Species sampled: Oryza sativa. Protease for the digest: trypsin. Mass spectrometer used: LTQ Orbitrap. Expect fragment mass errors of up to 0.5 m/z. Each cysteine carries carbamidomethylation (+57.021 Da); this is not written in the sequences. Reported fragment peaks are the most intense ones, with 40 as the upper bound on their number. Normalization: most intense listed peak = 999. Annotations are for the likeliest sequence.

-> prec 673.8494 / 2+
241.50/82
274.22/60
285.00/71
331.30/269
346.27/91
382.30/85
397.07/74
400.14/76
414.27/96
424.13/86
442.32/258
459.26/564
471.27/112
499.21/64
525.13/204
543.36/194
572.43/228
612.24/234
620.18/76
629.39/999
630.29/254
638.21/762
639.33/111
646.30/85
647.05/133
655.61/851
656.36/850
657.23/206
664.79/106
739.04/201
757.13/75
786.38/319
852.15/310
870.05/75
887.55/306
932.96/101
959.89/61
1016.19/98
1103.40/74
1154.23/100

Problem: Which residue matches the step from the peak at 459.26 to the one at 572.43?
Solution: Delta = 113.17; match: leucine or isoleucine (L/I) (residue mass 113.08).

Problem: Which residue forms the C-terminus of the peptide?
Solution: R (arginine).

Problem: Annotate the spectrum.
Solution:
| m/z | ion |
|---|---|
| 274.22 | y2 |
| 331.30 | y3 |
| 442.32 | y4-NH3 or b4-H2O |
| 459.26 | y4 |
| 543.36 | b5-H2O or y10-H2O^2+ |
| 572.43 | y5 |
| 646.30 | a6 |
| 656.36 | b6-H2O or y6-NH3 |
| 664.79 | precursor-H2O^2+ |
| 757.13 | b7-H2O |
| 786.38 | y7 |
| 887.55 | y8 |
| 1103.40 | y10 |

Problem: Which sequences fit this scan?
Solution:
1) ENSETITLQGVR	99%

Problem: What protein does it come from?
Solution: Expressed protein (LOC_Os11g34190, Q2R2Z3), residues 159 to 170.

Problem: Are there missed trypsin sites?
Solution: None.

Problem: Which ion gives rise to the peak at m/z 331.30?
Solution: m/z 331.30 is due to y3, that is, the last 3 residues (GVR), charge 1+.